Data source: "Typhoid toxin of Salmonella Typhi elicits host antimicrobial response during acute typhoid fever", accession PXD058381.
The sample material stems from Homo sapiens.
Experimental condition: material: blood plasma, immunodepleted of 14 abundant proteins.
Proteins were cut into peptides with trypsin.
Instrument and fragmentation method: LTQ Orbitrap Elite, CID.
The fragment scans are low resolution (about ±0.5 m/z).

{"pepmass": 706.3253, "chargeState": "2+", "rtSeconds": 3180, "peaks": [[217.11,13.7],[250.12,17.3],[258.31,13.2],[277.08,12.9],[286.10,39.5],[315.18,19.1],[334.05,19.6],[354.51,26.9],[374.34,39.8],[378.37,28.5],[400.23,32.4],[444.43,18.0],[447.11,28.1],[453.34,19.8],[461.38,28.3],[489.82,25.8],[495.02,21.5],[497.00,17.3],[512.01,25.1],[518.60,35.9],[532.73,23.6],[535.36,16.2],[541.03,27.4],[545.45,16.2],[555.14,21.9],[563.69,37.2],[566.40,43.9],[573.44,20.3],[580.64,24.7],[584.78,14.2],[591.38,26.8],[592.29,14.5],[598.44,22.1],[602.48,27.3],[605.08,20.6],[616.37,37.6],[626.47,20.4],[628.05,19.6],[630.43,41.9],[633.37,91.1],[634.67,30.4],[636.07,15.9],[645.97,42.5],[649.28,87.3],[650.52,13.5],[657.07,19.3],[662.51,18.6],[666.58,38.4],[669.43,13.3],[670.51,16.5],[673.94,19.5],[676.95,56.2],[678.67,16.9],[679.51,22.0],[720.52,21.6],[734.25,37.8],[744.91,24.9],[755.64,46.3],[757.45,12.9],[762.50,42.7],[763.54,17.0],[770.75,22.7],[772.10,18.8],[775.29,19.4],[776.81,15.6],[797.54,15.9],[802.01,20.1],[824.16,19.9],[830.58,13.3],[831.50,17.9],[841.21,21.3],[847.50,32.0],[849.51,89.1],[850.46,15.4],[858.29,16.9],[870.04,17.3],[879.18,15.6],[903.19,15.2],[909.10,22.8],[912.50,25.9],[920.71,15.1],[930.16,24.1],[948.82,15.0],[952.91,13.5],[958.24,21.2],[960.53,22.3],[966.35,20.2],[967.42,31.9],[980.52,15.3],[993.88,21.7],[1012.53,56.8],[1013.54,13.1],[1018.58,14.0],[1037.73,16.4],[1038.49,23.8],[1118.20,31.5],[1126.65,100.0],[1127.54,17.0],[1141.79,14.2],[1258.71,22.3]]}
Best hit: WVNYSC[+57.0215]LDQAR (99%)
Molecular formula: C61H90N18O19S | Monoisotopic mass: 1410.6350 Da | Error: +0.7 ppm | Intensity explained: 24% | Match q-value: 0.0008 | From protein: A disintegrin and metalloproteinase with thrombospondin motifs 13 (ADAMTS13, Q76LX8) | Observed mass: 1410.636 Da
Identified fragments: 258.31: a2+, 374.34: y3+, 400.23: b3+, 535.36: a4+, 545.45: b4-H2O+, 602.48: y5+, 633.37: b5-NH3+, 762.50: y6+, 763.54: y6+ isotope, 831.50: y7-H2O+, 849.51: y7+, 850.46: y7+ isotope, 1012.53: y8+, 1013.54: y8+ isotope, 1038.49: b8+, 1126.65: y9+, 1127.54: y9+ isotope